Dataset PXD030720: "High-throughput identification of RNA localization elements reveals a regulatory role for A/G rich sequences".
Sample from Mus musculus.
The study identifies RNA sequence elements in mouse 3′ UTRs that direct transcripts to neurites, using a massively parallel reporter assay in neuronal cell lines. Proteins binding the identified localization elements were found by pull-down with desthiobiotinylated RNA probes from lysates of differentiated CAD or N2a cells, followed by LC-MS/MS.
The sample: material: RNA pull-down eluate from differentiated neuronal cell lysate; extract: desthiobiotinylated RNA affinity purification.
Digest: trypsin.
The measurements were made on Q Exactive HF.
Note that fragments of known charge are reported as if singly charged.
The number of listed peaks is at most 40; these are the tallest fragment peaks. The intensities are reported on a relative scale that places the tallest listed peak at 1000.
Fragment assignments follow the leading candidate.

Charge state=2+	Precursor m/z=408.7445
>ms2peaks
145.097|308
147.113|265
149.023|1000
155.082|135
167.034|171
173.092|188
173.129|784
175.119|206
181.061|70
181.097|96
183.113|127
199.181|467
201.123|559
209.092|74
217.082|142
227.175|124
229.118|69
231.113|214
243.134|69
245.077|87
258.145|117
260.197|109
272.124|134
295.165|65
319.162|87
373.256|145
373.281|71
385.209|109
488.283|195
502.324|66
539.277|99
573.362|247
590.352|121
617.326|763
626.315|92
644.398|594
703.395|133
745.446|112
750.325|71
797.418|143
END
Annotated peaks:
- y1, 147.113
- y2, 260.197
- y3, 373.281
- y4, 502.324
- y5, 573.362
- y6, 644.398
- y7, 745.446
- b2, 173.092
- b2-H2O, 155.082
- b6-H2O, 539.277
- a2, 145.097
- int AAE, 272.124
- int AAEL, 385.209
Proposed peptides:
1. ATAAELLK [99%]
PTMs: none
Calculated monoisotopic mass: 815.4753 Da
Error: -1.0 ppm
Protein match: Serine/threonine-protein kinase PAK 4 (Pak4, Q8BTW9)
Measured neutral mass: 815.474 Da